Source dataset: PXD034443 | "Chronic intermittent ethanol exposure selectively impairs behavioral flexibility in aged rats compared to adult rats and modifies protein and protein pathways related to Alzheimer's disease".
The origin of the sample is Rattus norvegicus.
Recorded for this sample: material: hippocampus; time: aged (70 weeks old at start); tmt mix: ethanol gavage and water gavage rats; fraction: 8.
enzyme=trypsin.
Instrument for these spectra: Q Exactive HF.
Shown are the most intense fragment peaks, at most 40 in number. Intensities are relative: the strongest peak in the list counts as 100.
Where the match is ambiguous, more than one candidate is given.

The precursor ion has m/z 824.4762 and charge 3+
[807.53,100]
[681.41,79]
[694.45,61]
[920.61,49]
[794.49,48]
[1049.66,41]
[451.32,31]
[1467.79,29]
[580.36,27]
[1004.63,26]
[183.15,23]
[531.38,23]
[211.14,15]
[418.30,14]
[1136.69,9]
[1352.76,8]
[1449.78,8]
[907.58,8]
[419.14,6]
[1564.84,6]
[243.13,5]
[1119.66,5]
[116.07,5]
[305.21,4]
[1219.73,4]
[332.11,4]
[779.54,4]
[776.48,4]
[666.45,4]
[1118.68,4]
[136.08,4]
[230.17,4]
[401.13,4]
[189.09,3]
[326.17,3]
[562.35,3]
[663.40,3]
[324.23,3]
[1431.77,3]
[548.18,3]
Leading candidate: [TMTpro]-LLYLLESTDDPIITEK[TMTpro] (prob. 0.99)
Calculated monoisotopic mass: 2470.4068 Da
Precursor mass error: +0.0 ppm
Backbone bonds with an ion: 14 of 15
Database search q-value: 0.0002
Ions assigned: 136.08: imm Y, 183.15: PI-CO internal, 189.09: ST internal, 211.14: PI internal, 243.13: LE internal, 305.21: cleaved tag, 324.23: PII internal, 326.17: DPI internal, 332.11: TDD internal, 418.30: b(1), 419.14: STDD internal, 451.32: y(1), 531.38: b(2), 562.35: y(2)-H2O, 580.36: y(2), 663.40: y(3)-H2O, 666.45: a(3), 681.41: y(3), 694.45: b(3), 776.48: y(4)-H2O, 779.54: a(4), 794.49: y(4), 807.53: b(4), 907.58: y(5), 920.61: b(5), 1004.63: y(6), 1049.66: b(6), 1118.68: b(7)-H2O, 1119.66: y(7), 1136.69: b(7), 1219.73: b(8)-H2O, 1352.76: b(9), 1449.78: b(10)-H2O, 1467.79: b(10), 1564.84: b(11)